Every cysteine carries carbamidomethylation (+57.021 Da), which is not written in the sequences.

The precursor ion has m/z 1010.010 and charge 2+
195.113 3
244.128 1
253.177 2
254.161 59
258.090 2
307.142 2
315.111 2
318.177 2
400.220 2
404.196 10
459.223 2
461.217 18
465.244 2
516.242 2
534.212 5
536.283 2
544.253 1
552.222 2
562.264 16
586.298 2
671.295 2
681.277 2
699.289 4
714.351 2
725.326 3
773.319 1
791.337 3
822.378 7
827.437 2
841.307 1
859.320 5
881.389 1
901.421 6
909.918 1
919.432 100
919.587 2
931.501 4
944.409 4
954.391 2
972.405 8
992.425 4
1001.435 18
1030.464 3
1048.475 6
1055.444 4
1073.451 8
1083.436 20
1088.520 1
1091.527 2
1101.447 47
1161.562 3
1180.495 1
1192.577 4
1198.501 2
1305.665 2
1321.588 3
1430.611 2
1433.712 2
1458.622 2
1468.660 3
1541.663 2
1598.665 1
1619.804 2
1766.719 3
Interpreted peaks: y3 at 318.177; y4 at 465.244; y5 at 536.283; y9 at 931.501; y10 at 1091.527; y11 at 1192.577; y12 at 1305.665; y13 at 1433.712; y14 at 1619.804; b4 at 400.220; b5 at 586.298; b6 at 714.351; b7 at 827.437; b9 at 1088.520; a3 at 244.128
Putative peptide: VGDKWQLTCPANLAFGNK 0.90
Molecular formula: C90H139N25O26S
Calculated monoisotopic mass: 2018.0044 Da
From protein: peptidylprolyl isomerase (Esi_0187_0002, D7FP62)
Protein positions: 160-177
Species: Ectocarpus siliculosus
Observed mass: 2018.005 Da
Residues the ladder does not order: V1-K4, P10-L13, G16-K18

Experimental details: Species sampled: Ectocarpus siliculosus. Sample details: strain: Ec32; material: histones from isolated nuclei; extract: acid-extracted histones, SDS-PAGE gel band, protease digest. enzyme=trypsin. The spectra come from Q Exactive HF-X, and fragmentation was by HCD.